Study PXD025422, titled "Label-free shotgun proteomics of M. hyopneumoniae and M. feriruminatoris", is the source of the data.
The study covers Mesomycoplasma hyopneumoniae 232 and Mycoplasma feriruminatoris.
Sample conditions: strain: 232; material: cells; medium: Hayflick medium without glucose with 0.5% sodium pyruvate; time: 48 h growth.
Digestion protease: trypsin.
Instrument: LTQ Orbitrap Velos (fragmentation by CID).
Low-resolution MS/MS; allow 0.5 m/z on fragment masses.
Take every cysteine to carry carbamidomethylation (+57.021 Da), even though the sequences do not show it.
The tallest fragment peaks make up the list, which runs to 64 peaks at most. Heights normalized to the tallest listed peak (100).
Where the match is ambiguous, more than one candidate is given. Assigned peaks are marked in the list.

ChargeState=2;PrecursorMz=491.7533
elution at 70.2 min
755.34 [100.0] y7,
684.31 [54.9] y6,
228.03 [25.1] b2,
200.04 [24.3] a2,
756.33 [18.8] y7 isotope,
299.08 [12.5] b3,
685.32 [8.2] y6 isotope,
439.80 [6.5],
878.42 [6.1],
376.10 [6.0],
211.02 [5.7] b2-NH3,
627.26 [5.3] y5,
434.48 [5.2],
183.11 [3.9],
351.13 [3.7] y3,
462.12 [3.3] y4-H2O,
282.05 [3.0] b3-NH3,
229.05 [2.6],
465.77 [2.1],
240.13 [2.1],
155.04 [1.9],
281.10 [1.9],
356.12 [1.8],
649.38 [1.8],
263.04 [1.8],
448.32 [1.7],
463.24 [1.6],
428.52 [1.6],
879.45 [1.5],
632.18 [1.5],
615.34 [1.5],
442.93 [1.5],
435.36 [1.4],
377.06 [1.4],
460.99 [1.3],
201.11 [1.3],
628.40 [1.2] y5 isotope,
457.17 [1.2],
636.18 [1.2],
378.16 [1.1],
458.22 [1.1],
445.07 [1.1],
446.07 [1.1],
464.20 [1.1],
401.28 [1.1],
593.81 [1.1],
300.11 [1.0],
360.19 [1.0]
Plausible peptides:
1. NLAGFEFGK, probability 0.99
Elemental formula: C46H67N11O13 | Cleavages seen: 4 of 8 | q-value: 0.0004 | Protein: ABC transporter substrate-binding protein PnrA-like domain-containing protein (mhp623, Q5ZZT4) | Location: 360-368 | Taxon: Mesomycoplasma hyopneumoniae | Precursor neutral mass: 981.492 Da | Order taken from the database: N1-L2, F5-E6, F7-K9